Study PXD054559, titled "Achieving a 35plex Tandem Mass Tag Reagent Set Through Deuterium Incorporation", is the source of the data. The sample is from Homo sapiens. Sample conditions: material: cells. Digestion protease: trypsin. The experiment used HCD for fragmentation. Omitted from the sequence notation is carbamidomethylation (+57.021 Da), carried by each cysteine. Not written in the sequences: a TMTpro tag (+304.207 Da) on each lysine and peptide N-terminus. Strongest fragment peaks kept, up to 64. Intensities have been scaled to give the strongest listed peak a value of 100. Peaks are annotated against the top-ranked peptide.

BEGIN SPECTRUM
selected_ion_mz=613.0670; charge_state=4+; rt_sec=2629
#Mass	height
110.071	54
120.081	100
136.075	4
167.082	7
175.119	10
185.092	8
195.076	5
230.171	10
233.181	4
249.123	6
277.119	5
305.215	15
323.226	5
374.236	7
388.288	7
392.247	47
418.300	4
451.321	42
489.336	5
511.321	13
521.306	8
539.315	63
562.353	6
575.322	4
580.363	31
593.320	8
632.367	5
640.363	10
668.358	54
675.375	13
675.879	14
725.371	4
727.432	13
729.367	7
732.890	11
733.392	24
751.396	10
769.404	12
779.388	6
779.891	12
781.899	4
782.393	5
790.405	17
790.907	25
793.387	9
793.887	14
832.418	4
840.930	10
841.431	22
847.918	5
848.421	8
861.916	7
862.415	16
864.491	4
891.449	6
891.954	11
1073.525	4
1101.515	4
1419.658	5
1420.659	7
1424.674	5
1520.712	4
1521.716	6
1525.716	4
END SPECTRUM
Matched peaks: 110.071 -> immonium H | 120.081 -> immonium F | 249.123 -> internal-FE-CO | 277.119 -> internal-FE | 305.215 -> whole tag | 392.247 -> b1 | 451.321 -> y1 | 511.321 -> a2 | 521.306 -> b2-H2O | 539.315 -> b2 | 562.353 -> y2-H2O | 575.322 -> y6(2+) | 580.363 -> y2 | 640.363 -> a3 | 668.358 -> b3 | 675.375 -> y8(2+) | 675.879 -> y8(2+) M+1 | 727.432 -> y3 | 732.890 -> y9(2+) | 751.396 -> b4-H2O | 769.404 -> b4 | 781.899 -> y10-NH3(2+) | 782.393 -> y10-NH3(2+) M+1 | 790.405 -> y10(2+) | 790.907 -> y10(2+) M+1 | 793.387 -> b11(2+) | 793.887 -> b11(2+) M+1 | 832.418 -> y11-NH3(2+) | 840.930 -> y11(2+) | 861.916 -> b12(2+) | 864.491 -> y4 | 891.449 -> y12(2+) | 891.954 -> y12(2+) M+1
Likeliest peptide: SFETTDDSLREHFEK (99%)
Monoisotopic mass: 2448.2418 Da | Mass error: -1.2 ppm | Intensity explained: 74% | Taxon: Homo sapiens | Neutral mass: 2448.239 Da | Order taken from the database: S8-L9, R10-E11